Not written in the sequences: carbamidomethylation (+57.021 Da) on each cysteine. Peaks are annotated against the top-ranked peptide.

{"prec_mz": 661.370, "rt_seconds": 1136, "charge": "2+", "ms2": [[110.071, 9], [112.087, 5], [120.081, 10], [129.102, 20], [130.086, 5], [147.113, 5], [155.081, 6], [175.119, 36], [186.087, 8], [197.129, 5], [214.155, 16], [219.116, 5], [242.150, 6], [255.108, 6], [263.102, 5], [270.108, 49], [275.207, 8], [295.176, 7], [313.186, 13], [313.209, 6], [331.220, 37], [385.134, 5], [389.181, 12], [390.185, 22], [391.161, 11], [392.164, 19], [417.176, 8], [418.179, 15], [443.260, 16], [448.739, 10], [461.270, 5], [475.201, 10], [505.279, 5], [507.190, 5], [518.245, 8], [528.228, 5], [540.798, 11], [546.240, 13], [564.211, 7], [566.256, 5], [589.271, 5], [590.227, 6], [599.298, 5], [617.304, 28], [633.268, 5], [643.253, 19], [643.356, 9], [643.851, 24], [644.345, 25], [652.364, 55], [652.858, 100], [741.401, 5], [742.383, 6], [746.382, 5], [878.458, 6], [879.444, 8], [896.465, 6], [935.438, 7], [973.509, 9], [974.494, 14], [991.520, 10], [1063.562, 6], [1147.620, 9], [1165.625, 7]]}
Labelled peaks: y(1) +R at 175.119, y(2) +R at 331.220, y(7) at 896.465, y(7)(2+) at 448.739, y(8)(2+) +L at 505.279, y(9)(2+) +A at 540.798, b(2) +QI at 242.150, b(3) +A at 313.186, b(9) at 991.520, b(10) +R at 1147.620, y(2)-18 at 313.209, y(6)-18 at 741.401, y(6)-17 at 742.383, y(7)-18 at 878.458, y(7)-17 at 879.444, y(9)-17 at 1063.562, b(3)-18 at 295.176, b(7)-17 at 746.382, b(9)-18 at 973.509, b(9)-17 at 974.494, a(2) at 214.155, p-18(2+) at 652.364, p-17(2+) at 652.858, immonium H at 110.071, immonium R-17 at 112.087
Ranked matches:
#1 QIALHAELDRR, very high, 99%
Modified residues: none; Theoretical neutral mass: 1320.7262 Da; Explained intensity: 48%; Bonds covered: 5 of 10; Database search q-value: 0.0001; Precursor neutral mass: 1320.725 Da; Residues the ladder does not order: Q1-I2, H5-D9

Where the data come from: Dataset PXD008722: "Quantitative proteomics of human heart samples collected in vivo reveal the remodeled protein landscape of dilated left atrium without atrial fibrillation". The sample originates from Homo sapiens. Tissue homogenized, TCA precipitated, reduced/alkylated, Lys-C/trypsin in-solution digest, C18 SepPak desalting, high-pH reversed-phase prefractionation into 12 fractions; nano-LC C18 1 h gradient, Q Exactive HF, positive ESI, data-dependent Top12 HCD. Recorded for this sample: material: right atrium biopsy; clinical group: mitral valve regurgitation; fraction: 8. Peptides were generated by digestion with trypsin. Fragmentation | HCD.